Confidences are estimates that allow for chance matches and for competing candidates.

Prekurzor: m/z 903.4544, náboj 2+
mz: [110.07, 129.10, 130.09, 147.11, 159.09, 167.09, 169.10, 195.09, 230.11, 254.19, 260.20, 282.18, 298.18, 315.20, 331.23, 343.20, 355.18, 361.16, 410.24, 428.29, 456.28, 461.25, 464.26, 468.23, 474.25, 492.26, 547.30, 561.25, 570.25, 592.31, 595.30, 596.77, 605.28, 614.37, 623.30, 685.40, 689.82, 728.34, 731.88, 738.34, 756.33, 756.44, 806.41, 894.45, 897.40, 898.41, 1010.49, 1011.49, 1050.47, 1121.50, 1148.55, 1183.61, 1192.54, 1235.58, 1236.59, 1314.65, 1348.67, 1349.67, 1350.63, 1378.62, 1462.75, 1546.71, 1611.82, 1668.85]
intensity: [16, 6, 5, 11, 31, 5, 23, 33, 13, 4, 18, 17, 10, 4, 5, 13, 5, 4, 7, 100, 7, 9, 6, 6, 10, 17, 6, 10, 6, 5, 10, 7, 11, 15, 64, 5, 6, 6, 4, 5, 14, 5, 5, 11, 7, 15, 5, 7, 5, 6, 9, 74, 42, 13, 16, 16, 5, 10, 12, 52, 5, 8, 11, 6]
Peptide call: HGPSLMPGGSEAAWPAIK
Reliability: 99%
Modified residues: none
Formula: C81H124N22O23S
Bond coverage: 11 of 17
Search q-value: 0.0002
Protein match: 6-phosphogluconate dehydrogenase, decarboxylating (A0A0F7SL06)
Organism: Phaffia rhodozyma
Measured neutral mass: 1804.894 Da
Labelled peaks:
mz,ion
110.07,imm. H
129.10,y1-H2O
130.09,y1-NH3
147.11,y1
159.09,imm. W
167.09,a2
169.10,int PA
195.09,b2
260.20,y2
282.18,int PAI
298.18,int PSL
331.23,y3
355.18,int AWP
361.16,b4-H2O
428.29,y4
464.26,a5
474.25,b5-H2O
492.26,b5
561.25,b12++
592.31,y12++
595.30,a6
596.77,b13++
605.28,b6-H2O
614.37,y5
623.30,b6
685.40,y6
689.82,b14++
738.34,b15++
756.44,y7
806.41,y16++
894.45,precursor-H2O++
1050.47,b11
1121.50,b12
1183.61,y12
1192.54,b13
1314.65,y13
1350.63,a14
1378.62,b14
1546.71,b16
1611.82,y16
1668.85,y17
Apparently also in the isolation window: SAALLLSHLGYTDQASR (2+, m/z 901.97): b3 230.11, b4 343.20, b5 456.28, y4 461.25, y8 897.40, y9 1010.49

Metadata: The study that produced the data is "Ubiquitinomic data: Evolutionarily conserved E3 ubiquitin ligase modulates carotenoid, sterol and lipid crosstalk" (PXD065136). Sample species: Phaffia rhodozyma. Sample conditions: strain: CBS 6938; material: cells; time: 12 h culture; extract: K-ε-GG ubiquitin remnant peptide enrichment. Proteolysis was carried out with trypsin. Instrument: Q Exactive HF-X (fragmentation by HCD).